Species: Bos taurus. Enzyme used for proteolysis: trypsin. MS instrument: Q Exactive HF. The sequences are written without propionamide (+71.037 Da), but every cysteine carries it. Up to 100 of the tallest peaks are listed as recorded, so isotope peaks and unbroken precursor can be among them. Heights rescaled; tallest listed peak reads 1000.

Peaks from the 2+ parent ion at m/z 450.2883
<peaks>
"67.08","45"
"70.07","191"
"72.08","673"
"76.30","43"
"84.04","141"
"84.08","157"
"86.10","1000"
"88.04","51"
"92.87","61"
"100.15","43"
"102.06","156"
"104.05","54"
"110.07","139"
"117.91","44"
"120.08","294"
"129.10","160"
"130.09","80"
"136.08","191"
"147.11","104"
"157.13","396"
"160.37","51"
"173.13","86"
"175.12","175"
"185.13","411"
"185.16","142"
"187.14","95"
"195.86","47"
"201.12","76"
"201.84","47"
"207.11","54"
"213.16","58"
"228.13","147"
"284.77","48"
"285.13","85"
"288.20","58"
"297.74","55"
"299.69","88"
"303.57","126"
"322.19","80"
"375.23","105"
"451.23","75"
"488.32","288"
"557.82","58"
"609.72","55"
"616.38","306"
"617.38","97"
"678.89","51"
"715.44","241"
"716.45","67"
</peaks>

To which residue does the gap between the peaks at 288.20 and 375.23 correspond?
Gap of 87.03 observed, consistent with residue mass 87.03 for serine (S).

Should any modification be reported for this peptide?
No modifications to list.

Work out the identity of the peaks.
  175.12 y1 +R
  288.20 y2 +L
  375.23 y3 +S
  488.32 y4 +L
  616.38 y5 +Q
  715.44 y6 +V
  185.13 b2 +AL
  299.69 y5-18(2+)
  157.13 a2
  173.13 int LS-28
  185.16 int LV-28
  201.12 int LS
  213.16 int LV
  228.13 int VQ
  72.08 V immonium
  84.04 Q-17 immonium
  86.10 L/I immonium
  617.38 y5 13C
  716.45 y6 13C

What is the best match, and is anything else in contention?
ALVQLSLR 99%

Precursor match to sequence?
The mass error is +2.3 ppm, as the calculated m/z is 450.2873.

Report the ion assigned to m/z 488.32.
m/z 488.32 is assigned as y4, that is, the last 4 residues (LSLR), charge 1+.

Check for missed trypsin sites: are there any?
No.

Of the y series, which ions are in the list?
y1, y2, y3, y4, y5 and y6.